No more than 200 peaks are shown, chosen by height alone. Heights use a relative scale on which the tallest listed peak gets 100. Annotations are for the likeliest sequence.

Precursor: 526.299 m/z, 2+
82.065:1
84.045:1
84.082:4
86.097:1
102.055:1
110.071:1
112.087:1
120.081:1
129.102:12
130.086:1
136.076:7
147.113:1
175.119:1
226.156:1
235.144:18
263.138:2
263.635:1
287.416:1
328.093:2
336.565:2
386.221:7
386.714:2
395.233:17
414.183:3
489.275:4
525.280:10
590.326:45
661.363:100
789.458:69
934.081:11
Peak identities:
175.119	y1 +R
489.275	y4 +VQS
590.326	y5 +T
661.363	y6 +A
789.458	y7 +K
395.233	y7^2
263.138	b2 +YV
235.144	a2
84.045	Q-NH3 immonium
84.082	K-NH3 immonium
112.087	R-NH3 immonium
136.076	Y immonium
Leading candidate: YVKATVQSR
Certainty: almost certain
Modifications: none
Molecular formula: C46H78N14O14
Monoisotopic mass: 1050.5822 Da
Cleavages seen: 5 of 8
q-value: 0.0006
Organism: Mus musculus

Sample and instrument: This one is from Mus musculus. Sample details: strain: CBB6F1; material: mandible (dentary); genotype: wild type; treatment: post-mortem at 21 °C; time: 24 h post-mortem. Proteolysis: trypsin. What were the spectra measured on? Q Exactive.